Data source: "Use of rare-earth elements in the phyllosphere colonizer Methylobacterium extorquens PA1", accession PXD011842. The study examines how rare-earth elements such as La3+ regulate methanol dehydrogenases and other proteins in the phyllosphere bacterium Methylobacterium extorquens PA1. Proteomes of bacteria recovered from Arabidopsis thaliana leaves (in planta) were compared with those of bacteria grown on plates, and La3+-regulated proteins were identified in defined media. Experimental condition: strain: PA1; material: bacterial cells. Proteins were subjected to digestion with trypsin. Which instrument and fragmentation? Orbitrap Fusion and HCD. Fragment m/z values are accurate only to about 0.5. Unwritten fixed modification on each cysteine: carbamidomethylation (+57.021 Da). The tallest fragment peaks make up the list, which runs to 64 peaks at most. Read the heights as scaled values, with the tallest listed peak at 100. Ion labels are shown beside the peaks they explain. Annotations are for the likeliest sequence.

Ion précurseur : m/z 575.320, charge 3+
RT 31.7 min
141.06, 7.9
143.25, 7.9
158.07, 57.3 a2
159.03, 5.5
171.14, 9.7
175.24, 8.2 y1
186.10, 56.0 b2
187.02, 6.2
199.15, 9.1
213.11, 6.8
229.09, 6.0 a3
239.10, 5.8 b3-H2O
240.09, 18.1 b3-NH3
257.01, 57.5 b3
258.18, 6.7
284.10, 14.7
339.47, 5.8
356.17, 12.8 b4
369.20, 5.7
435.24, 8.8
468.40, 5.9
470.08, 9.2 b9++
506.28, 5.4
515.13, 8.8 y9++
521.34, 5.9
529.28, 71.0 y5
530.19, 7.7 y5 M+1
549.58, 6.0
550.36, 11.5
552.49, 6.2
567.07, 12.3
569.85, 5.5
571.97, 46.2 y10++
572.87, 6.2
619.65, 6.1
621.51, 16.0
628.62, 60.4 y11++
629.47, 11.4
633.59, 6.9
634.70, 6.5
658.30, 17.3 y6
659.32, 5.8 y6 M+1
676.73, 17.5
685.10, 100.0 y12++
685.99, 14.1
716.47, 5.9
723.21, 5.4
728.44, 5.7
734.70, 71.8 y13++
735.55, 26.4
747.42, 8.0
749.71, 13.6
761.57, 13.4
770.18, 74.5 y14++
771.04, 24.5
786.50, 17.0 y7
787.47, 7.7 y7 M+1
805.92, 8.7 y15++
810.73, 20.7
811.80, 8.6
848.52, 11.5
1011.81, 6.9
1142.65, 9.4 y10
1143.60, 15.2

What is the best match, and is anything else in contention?
NAAVLINNQKEPVGTR (99%)